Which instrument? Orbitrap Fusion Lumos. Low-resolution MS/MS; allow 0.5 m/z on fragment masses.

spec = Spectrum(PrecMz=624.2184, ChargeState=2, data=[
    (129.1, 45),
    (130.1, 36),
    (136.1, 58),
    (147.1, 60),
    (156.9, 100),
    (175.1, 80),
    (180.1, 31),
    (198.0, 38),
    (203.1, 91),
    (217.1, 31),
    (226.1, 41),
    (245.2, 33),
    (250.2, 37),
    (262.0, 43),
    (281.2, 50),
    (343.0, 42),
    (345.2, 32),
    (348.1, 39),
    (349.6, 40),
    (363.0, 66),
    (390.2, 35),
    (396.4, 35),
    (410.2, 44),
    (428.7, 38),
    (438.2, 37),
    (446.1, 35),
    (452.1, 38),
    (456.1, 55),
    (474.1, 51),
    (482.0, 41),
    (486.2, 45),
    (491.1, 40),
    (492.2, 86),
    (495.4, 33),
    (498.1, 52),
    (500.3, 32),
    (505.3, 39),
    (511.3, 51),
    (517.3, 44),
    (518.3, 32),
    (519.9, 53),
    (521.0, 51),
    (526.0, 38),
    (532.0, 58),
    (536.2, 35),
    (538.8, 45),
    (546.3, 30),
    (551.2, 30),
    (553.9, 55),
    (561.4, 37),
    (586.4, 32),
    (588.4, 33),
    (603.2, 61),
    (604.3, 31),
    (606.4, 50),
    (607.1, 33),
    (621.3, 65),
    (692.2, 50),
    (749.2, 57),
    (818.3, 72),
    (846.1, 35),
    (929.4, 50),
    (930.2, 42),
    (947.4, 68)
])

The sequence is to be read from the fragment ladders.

In neutral form, the 2+ precursor at m/z 624.2184 has a mass of 1246.422 Da.

y fragments, read from the C-terminus, starting with one water and one proton (19.018):
y1 147.1: +128.1 = K/Q
y2 262.0: +114.9 = D
y3 363.0: +101.0 = T
y4 492.2: +129.2 = E
y5 621.3: +129.1 = E
y6 692.2: +70.9 = A
y7 749.2: +57.0 = G
Interval from the last y ion to the full peptide (MH+): 498.2 = a stretch of undetermined residues

Combined: {498.2}GAEETD(K/Q). These steps give only the mass of each gap.

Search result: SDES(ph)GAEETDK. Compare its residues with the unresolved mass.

SDES(ph) weighs 498.100, for the gap of 498.2.
Its calculated mass is 1246.424 Da, and the precursor gives 1246.422.

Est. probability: 0.95
Other possibilities: S(ph)DESGAEETDK (prob. 0.05)
Ions assigned (first sequence):
y1 147.1
y2 262.0
y3 363.0
y4 492.2
y5 621.3
y6 692.2
y7 749.2
b2 203.1
y8-98 818.3
y9-98 947.4
a2 175.1